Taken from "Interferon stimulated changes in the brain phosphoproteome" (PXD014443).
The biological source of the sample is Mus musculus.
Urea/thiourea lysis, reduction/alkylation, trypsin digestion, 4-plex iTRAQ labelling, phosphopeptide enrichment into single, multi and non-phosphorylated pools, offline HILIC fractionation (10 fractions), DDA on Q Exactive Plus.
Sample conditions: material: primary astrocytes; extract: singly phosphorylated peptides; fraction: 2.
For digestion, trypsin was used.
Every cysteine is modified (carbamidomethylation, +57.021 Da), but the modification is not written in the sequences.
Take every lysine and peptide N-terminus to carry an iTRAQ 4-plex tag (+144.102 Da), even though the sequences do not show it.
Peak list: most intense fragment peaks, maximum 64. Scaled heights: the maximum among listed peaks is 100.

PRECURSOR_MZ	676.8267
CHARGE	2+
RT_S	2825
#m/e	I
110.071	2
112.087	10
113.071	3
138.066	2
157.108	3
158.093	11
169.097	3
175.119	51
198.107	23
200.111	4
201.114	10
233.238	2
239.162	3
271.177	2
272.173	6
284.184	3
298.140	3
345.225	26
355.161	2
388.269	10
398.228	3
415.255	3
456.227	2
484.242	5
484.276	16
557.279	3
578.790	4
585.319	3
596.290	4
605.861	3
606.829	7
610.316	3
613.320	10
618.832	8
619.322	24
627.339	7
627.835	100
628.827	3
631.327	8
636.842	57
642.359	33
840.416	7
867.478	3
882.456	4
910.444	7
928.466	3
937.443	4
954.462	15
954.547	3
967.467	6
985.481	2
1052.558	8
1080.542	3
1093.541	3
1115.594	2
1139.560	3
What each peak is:
175.119: y1 +R
345.225: y3 +GL
642.359: y6 +PAE
415.255: b2 +RN
157.108: y1-H2O
158.093: y1-NH3
271.177: y2-NH3
840.416: y8-H3PO4
954.462: y9-H3PO4
398.228: b2-NH3
484.276: b3-H3PO4
613.320: b4-H3PO4
910.444: b7-H3PO4
967.467: b8-H3PO4
484.242: b8-H3PO4(2+)
1080.542: b9-H3PO4
627.835: precursor-H3PO4(2+)
169.097: int. PA
298.140: int. EPA
355.161: int. PAEG
112.087: Imm-R-NH3
Proposed sequence: RNS[Phospho]EPAEGLR
Reliability: 99%
Mass error: +1.6 ppm
Bonds covered: 4 of 9
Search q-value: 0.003
Protein match: Death domain-associated protein 6 (Daxx, O35613)
Location: 513-522
Order not shown by the fragments: R1-N2, S3-E4, P5-E7, G8-L9